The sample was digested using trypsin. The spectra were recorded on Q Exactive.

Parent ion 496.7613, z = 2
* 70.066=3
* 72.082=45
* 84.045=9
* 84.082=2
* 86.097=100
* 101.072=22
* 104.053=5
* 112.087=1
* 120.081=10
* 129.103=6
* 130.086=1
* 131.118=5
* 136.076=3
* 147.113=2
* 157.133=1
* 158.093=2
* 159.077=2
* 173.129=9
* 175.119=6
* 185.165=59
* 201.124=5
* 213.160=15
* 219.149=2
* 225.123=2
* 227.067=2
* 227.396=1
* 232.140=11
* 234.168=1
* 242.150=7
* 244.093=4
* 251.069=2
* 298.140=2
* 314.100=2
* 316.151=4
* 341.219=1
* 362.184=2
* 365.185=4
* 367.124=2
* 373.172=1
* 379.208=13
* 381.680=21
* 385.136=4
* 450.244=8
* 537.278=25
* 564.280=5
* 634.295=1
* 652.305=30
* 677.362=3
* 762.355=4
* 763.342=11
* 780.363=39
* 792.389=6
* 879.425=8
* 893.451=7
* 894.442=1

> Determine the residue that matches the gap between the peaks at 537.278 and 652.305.
A gap of 115.027 fits aspartate (D), residue mass 115.027.

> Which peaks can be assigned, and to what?
72.08 → immonium V
84.05 → immonium Q-NH3
86.10 → immonium L/I
101.07 → immonium Q
112.09 → immonium R-NH3
120.08 → immonium F
158.09 → y1-NH3
159.08 → SA internal
175.12 → y1
185.17 → a2
213.16 → b2
232.14 → y2
242.15 → LQ internal
244.09 → QD internal
341.22 → b3
362.18 → y3-NH3
379.21 → y3
381.68 → y7-H2O++
450.24 → y4
537.28 → y5
634.30 → y6-H2O
652.31 → y6
762.36 → y7-H2O
763.34 → y7-NH3
780.36 → y7
893.45 → y8

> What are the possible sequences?
VLQDSAFGR
Certainty: 0.99